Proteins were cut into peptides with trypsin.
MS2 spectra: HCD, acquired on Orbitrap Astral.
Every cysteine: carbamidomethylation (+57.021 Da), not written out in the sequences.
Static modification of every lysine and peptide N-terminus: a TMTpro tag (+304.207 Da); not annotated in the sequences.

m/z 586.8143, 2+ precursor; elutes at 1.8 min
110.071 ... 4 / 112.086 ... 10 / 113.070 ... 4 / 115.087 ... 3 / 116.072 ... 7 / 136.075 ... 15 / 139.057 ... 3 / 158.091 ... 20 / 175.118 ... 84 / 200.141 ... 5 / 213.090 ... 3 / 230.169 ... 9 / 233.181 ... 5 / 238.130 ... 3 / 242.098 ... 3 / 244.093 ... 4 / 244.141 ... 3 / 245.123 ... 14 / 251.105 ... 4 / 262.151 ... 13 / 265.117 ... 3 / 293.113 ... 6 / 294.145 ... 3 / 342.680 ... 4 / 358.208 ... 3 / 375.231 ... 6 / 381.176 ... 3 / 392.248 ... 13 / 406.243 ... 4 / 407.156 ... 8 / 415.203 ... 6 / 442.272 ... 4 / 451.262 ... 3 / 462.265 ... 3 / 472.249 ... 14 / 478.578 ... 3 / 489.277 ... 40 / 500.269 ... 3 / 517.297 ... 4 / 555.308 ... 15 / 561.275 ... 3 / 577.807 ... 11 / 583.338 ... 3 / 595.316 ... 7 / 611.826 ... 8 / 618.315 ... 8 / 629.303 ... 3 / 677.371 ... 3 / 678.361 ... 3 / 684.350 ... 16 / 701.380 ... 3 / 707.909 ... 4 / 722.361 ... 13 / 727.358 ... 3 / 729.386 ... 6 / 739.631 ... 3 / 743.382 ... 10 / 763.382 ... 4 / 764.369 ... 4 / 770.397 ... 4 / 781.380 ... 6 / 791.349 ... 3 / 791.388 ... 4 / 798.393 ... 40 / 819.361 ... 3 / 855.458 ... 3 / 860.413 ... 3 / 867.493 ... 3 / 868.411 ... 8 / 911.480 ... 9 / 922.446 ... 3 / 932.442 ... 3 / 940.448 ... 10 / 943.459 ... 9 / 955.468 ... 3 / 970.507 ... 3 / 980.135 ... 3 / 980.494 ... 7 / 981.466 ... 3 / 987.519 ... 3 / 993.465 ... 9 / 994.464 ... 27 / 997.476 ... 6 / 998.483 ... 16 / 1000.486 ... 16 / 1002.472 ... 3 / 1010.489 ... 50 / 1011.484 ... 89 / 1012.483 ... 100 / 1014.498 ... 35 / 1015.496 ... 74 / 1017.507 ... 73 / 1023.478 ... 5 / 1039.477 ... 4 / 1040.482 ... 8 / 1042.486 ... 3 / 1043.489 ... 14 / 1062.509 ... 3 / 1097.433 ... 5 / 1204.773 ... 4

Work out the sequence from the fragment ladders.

For the precursor at m/z 586.8143 in charge state 2+, the neutral mass is 1171.614 Da.

y series from the C-terminal end, starting value H2O + H+ (19.018):
y1 175.118: +156.100 = R
y2 262.151: +87.033 = S
y3 375.231: +113.080 = L/I
y4 489.277: +114.046 = N
y5 618.315: +129.038 = E
y6 781.380: +163.065 = Y
Subtracting the last y ion from MH+: 391.24 = S with the terminal +304.21

b ladder as read from the N-terminus, with a proton (1.007) as the base:
b1 392.248: +391.241 = S with the terminal +304.21
b2 555.308: +163.060 = Y
b3 684.350: +129.042 = E
b4 798.393: +114.043 = N
b5 911.480: +113.087 = L/I
Step from the final b ion to the whole peptide (MH+ - H2O): 243.13 = a gap consistent with R + S

Calculated mass 1171.616 Da; matched peptide SYENLSR. The steps do not tell L from I, so the letters chosen there are not shown by the ladders.

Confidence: confident
Fragment assignments: y1 at 175.118, y2 at 262.151, y3 at 375.231, y4 at 489.277, y5 at 618.315, y6 at 781.380, b1 at 392.248, b2 at 555.308, b3 at 684.350, b4 at 798.393, b5 at 911.480, y1-NH3 at 158.091, y2-H2O at 244.141, y2-NH3 at 245.123, y3-NH3 at 358.208, y4-NH3 at 472.249, y6-H2O at 763.382, b6-H2O at 980.494, a4 at 770.397, parent-H2O++ at 577.807, internal-YEN at 407.156, imm R-NH3 at 112.086, imm Y at 136.075